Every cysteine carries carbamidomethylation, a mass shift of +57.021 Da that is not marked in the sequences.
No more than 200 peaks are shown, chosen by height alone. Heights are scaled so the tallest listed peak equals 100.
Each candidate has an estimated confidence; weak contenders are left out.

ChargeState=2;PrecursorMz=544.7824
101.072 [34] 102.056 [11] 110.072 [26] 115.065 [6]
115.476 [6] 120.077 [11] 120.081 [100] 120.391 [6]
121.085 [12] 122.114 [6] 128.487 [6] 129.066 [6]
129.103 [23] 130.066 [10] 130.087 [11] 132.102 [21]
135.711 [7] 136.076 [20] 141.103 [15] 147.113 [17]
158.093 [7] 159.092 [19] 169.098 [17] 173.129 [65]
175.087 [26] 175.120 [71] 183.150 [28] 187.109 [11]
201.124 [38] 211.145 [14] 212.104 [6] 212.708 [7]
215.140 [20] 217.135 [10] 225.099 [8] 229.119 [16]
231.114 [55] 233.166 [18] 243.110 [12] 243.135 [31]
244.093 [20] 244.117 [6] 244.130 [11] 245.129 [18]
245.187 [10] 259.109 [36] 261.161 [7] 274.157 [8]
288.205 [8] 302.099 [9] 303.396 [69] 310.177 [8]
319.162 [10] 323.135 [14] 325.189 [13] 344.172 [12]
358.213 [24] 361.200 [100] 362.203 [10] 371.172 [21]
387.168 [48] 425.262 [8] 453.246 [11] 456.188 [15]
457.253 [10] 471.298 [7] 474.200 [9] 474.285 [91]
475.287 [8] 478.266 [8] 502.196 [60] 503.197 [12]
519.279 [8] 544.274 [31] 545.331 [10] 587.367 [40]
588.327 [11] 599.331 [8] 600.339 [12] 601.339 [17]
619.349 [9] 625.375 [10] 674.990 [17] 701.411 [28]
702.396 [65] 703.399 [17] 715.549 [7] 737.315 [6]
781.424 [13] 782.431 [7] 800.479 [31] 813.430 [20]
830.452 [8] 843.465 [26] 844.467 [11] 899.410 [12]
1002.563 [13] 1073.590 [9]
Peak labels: imm(Q) at 101.072, imm(F) at 120.081, imm(F)+i at 121.085, y1-NH3 at 158.093, imm(W) at 159.092, y1 at 175.120, a2 at 231.114, b2 at 259.109, y2-NH3 at 344.172, y2 at 361.200, y2+i at 362.203, b3 at 387.168, y3-NH3 at 457.253, a4 at 474.200, y3 at 474.285, y3+i at 475.287, b4 at 502.196, b4+i at 503.197, y4 at 587.367, y5 at 702.396, y5+i at 703.399, y6-NH3 at 813.430, y6 at 830.452
Possible identities:
1. [Gln->pyro-Glu]-QFQDLLWR, probability 0.99
Mods: cyclisation to pyroglutamate on the N-terminus; Monoisotopic mass: 1087.5451 Da; Mass error: +4.7 ppm; Share of listed intensity explained: 43%; Cleavages seen: 6 of 7; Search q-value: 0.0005; Observed mass: 1087.550 Da; Residues the ladder does not order: Q1-F2

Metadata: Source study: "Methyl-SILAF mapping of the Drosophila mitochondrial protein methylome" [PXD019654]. Derived from Drosophila melanogaster. The study maps mitochondrial protein methylation in Drosophila larvae using stable isotope labelling of amino acids in flies (methyl-SILAF) on holidic food. These runs appear to test whether folate species contribute methyl groups to proteins: larvae were fed heavy-labelled serine and total lysates were compared with a background run. Peptides were generated by digestion with trypsin. The experiment used HCD for fragmentation.